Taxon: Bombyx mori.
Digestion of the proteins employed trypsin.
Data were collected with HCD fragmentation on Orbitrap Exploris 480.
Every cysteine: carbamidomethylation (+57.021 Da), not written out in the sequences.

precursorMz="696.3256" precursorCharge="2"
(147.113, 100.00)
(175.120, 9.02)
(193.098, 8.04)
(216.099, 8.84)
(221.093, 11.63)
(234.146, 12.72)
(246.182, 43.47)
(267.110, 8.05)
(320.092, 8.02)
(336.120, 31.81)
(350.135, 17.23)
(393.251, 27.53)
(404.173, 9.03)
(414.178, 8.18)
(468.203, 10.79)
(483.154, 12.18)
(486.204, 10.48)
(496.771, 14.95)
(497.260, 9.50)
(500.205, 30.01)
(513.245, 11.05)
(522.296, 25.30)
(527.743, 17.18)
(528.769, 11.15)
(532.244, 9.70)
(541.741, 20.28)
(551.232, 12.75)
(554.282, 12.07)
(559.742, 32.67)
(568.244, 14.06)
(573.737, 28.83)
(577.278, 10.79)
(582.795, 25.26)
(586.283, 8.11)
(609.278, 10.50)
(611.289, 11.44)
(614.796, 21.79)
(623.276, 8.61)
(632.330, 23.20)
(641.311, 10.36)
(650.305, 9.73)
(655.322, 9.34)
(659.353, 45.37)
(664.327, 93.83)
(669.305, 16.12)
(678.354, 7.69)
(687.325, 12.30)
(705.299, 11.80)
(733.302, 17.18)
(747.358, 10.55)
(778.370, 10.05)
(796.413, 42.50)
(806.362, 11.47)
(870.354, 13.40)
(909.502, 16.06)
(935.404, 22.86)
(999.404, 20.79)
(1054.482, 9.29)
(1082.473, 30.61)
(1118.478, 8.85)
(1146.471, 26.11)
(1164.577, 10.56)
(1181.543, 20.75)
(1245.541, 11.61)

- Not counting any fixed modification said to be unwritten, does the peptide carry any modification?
  Yes (oxidation on M4).

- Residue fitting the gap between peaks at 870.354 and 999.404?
  That is a gap of 129.050, so it matches glutamate (E) (residue mass 129.043).

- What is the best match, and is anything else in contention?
  YGDM(ox)LHHEFVK (99%)

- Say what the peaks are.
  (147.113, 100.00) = y1+
(175.120, 9.02) = ?
(193.098, 8.04) = a2+
(216.099, 8.84) = ?
(221.093, 11.63) = b2+
(234.146, 12.72) = ?
(246.182, 43.47) = y2+
(267.110, 8.05) = int HE
(320.092, 8.02) = int GDM(ox)
(336.120, 31.81) = b3+
(350.135, 17.23) = ?
(393.251, 27.53) = y3+
(404.173, 9.03) = ?
(414.178, 8.18) = int HEF
(468.203, 10.79) = ?
(483.154, 12.18) = b4+
(486.204, 10.48) = ?
(496.771, 14.95) = y8-CH4SO++
(497.260, 9.50) = ?
(500.205, 30.01) = b8++
(513.245, 11.05) = int HEFV
(522.296, 25.30) = y4+
(527.743, 17.18) = ?
(528.769, 11.15) = y8++
(532.244, 9.70) = b5-CH4SO+
(541.741, 20.28) = ?
(551.232, 12.75) = ?
(554.282, 12.07) = y9-CH4SO++
(559.742, 32.67) = ?
(568.244, 14.06) = ?
(573.737, 28.83) = b9++
(577.278, 10.79) = y9-H2O++
(582.795, 25.26) = y10-CH4SO++
(586.283, 8.11) = y9++
(609.278, 10.50) = ?
(611.289, 11.44) = ?
(614.796, 21.79) = y10++
(623.276, 8.61) = b10++
(632.330, 23.20) = ?
(641.311, 10.36) = ?
(650.305, 9.73) = ?
(655.322, 9.34) = ?
(659.353, 45.37) = y5+
(664.327, 93.83) = parent-CH4SO++
(669.305, 16.12) = b6-CH4SO+
(678.354, 7.69) = ?
(687.325, 12.30) = parent-H2O++
(705.299, 11.80) = ?
(733.302, 17.18) = b6+
(747.358, 10.55) = ?
(778.370, 10.05) = ?
(796.413, 42.50) = y6+
(806.362, 11.47) = b7-CH4SO+
(870.354, 13.40) = b7+
(909.502, 16.06) = y7+
(935.404, 22.86) = b8-CH4SO+
(999.404, 20.79) = b8+
(1054.482, 9.29) = ?
(1082.473, 30.61) = b9-CH4SO+
(1118.478, 8.85) = a9+
(1146.471, 26.11) = b9+
(1164.577, 10.56) = y10-CH4SO+
(1181.543, 20.75) = b10-CH4SO+
(1245.541, 11.61) = b10+

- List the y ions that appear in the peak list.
  y1, y2, y3, y4, y5, y6, y7, y8, y9 and y10.

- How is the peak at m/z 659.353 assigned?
  The identity of the m/z 659.353 peak is y5+: the last 5 residues (HEFVK), charge 1+.

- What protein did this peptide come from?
  Fibroinase (Q6T9Z7), residues 79 to 89.